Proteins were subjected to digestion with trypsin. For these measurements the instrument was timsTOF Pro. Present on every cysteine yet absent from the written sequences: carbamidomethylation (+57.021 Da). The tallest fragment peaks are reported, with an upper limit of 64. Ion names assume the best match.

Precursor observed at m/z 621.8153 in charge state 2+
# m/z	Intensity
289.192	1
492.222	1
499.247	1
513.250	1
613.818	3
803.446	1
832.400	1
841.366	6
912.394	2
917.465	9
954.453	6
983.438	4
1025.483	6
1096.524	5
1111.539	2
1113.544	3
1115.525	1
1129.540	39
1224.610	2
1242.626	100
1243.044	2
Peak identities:
ion	m/z
y3+	289.192
b9++	513.250
y8+	917.465
b8+	954.453
b9+	1025.483
b10+	1096.524
y10-H2O+	1111.539
y10+	1129.540
p+	1242.626
Possible identities:
1. IPDDRIEDAAK 0.99
Modified residues: none | Formula: C52H87N15O20 | Mass error: -7.3 ppm | Intensity explained: 86% | Cleavages seen: 5 of 10 | Measured neutral mass: 1241.616 Da | Stretches of unproven order: P2-D3, D4-D8